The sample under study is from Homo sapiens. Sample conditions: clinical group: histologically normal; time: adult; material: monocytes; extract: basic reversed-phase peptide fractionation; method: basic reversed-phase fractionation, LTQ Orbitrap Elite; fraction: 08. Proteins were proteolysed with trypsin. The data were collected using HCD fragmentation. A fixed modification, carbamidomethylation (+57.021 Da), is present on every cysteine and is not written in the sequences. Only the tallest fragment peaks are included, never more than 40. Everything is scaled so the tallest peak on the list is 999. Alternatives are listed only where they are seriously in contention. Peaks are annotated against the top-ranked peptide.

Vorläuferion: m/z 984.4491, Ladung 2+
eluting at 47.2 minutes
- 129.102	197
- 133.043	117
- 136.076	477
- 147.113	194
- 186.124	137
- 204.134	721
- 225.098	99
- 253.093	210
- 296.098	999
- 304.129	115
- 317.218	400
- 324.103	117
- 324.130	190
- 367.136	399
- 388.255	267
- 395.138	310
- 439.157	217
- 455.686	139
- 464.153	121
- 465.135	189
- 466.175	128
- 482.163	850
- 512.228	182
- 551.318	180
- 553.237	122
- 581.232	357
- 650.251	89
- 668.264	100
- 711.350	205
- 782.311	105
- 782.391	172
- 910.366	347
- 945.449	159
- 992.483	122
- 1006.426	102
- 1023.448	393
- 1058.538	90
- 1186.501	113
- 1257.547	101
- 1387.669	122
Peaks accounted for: 147.113: y(1) +K; 204.134: y(2) +G; 317.218: y(3) +I; 388.255: y(4) +A; 551.318: y(5) +Y; 711.350: y(6) +C; 782.391: y(7) +A; 945.449: y(8) +Y; 1058.538: y(9) +L; 1387.669: y(12) +SNQ; 296.098: b(2) +(carb)-DH; 367.136: b(3) +A; 482.163: b(4) +D; 581.232: b(5) +V; 668.264: b(6) +S; 782.311: b(7) +N; 910.366: b(8) +Q; 455.686: b(8)^2; 1023.448: b(9) +L; 512.228: b(9)^2; 1186.501: b(10) +Y; 1257.547: b(11) +A; 129.102: y(1)-18; 186.124: y(2)-18; 464.153: b(4)-18; 650.251: b(6)-18; 1006.426: b(9)-17; 553.237: a(5); 324.103: internal CY; 324.130: internal HAD; 395.138: internal YAC; 466.175: internal ACYA; 133.043: C(cam) immonium; 136.076: Y immonium
Proposed peptide: (carb)-DHADVSNQLYACYAIGK - near certain
Calculated mass: 1966.8843 Da | Precursor mass error: -0.3 ppm | Intensity explained: 90% | Source protein: V-type proton ATPase subunit B, brain isoform (ATP6V1B2, P21281) | Taxon: Homo sapiens | Precursor neutral mass: 1966.884 Da | Order not shown by the fragments: D1-H2